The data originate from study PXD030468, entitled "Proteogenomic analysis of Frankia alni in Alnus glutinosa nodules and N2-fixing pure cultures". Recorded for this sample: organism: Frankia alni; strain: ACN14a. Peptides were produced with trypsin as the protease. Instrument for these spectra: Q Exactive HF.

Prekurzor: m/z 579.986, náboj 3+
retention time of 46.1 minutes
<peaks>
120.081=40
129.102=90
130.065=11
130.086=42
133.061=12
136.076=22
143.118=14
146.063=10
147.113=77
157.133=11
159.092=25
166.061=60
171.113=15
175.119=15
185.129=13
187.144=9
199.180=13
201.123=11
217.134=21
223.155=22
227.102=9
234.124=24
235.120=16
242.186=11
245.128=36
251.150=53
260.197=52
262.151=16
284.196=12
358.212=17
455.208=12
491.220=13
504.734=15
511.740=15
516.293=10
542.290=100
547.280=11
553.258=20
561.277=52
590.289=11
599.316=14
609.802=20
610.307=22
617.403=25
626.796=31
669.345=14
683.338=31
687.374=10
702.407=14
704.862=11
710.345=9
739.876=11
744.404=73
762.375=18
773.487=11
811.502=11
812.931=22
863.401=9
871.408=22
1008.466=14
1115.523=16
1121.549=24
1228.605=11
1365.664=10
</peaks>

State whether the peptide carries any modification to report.
No, there is none to report.

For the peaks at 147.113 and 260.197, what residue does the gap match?
The peaks are 113.084 apart, matching leucine or isoleucine (L/I) with residue mass 113.084.

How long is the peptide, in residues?
The peptide is 14 residues long.

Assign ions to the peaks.
y1 at 147.113, y2 at 260.197, y3^2 at 187.144, y5 at 617.403, y7 at 773.487, y11^2 at 687.374, y12^2 at 744.404, y13^2 at 812.931, y13^3 at 542.290, b2 at 251.150, b8^2 at 511.740, b9 at 1121.549, b9^2 at 561.277, b10^2 at 609.802, b11 at 1365.664, b11^2 at 683.338, b12^2 at 739.876, y1-18 at 129.102, y1-17 at 130.086, y2-18 at 242.186, a2 at 223.155, int(PF-28) at 217.134, int(PF) at 245.128, int(PFI) at 358.212, immonium F at 120.081, immonium W at 159.092, b10^2 13C at 610.307

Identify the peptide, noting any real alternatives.
IHNERWEGVPFILK
Conf.: very high, 99%